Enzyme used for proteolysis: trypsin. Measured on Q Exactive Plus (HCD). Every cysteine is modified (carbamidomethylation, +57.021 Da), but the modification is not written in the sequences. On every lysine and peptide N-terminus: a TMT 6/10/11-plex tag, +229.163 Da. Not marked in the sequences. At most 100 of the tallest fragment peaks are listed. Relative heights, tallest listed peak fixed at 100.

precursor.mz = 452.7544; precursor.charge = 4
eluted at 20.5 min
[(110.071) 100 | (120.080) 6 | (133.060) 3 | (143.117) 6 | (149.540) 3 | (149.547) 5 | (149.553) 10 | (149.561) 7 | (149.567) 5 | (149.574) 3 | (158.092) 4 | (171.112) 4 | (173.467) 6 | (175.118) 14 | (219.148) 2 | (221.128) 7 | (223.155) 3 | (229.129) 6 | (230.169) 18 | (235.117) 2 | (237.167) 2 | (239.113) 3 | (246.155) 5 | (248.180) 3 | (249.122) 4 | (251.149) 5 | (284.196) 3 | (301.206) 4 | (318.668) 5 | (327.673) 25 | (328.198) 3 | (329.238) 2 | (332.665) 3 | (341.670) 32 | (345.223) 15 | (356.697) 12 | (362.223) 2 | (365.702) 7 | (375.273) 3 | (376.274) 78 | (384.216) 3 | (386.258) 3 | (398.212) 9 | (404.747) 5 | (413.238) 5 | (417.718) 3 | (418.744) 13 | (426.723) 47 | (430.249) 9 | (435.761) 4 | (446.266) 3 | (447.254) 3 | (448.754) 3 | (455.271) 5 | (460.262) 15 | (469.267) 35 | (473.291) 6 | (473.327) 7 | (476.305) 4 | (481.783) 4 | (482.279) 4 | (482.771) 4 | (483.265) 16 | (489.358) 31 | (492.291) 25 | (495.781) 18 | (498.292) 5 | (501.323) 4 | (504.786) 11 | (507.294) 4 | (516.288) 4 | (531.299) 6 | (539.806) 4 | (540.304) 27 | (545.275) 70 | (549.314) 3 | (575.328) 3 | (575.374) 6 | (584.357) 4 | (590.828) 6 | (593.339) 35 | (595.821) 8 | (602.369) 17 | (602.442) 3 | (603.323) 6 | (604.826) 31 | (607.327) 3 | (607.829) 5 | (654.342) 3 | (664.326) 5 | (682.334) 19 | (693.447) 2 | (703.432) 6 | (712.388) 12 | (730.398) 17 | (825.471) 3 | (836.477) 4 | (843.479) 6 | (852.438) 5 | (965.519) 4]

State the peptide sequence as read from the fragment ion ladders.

A neutral mass of 1806.988 Da follows from the precursor at m/z 452.7544 with charge 4+.

The y series is read from the C-terminus and starts from water plus a proton (19.018):
y1 175.118: +156.100 = R
y2 246.155: +71.037 = A
y3 345.223: +99.068 = V
y4 492.291: +147.068 = F
y5 593.339: +101.048 = T
y6 730.398: +137.059 = H
y7 843.479: +113.081 = L/I
How far from the last y ion to MH+? 964.52 = an open gap

b series, N-terminal residue first, counted from a proton (1.007):
b1 301.206: +300.199 = A with the terminal +229.16
b2 430.249: +129.043 = E
b3 545.275: +115.026 = D
b4 682.334: +137.059 = H
b6 852.438: +170.104 = maybe A + V, or G + L/I; order not shown
b7 965.519: +113.081 = L/I

From these steps alone: AEDH[170.104 Da]LLHTFVAR. Mass does not tell L from I, so L stands for either.

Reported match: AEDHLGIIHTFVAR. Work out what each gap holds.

170.104 Da is LG, whose residues add up to 170.106.
Whole peptide: calculated 1806.994 Da, measured 1806.988.

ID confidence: secure
Matched peaks: {"y1 +R": 175.118, "y2 +A": 246.155, "y3 +V": 345.223, "y4 +F": 492.291, "y5 +T": 593.339, "y6 +H": 730.398, "y6++": 365.702, "y7 +I": 843.479, "y9++ +GI": 507.294, "b1 +A": 301.206, "b2 +E": 430.249, "b3 +D": 545.275, "b4 +H": 682.334, "b4++": 341.670, "b5++ +L": 398.212, "b6 +G": 852.438, "b6++": 426.723, "b7 +I": 965.519, "b7++": 483.265, "b8++ +I": 539.806, "y1-NH3": 158.092, "y2-NH3": 229.129, "y3-NH3": 328.198, "y5-H2O": 575.328, "y6-H2O": 712.388, "y6-H2O++": 356.697, "y7-H2O": 825.471, "y7-H2O++": 413.238, "y9-H2O++": 498.292, "b4-H2O": 664.326, "b4-H2O++": 332.665, "b6-H2O++": 417.718, "a4": 654.342, "int. LG-CO": 143.117, "int. LG": 171.112, "int. TF-CO": 221.128, "int. HL-CO": 223.155, "int. HT": 239.113, "int. TF": 249.122, "int. HL": 251.149, "int. LGI": 284.196, "immonium H": 110.071, "immonium F": 120.080, "cleaved tag": 230.169}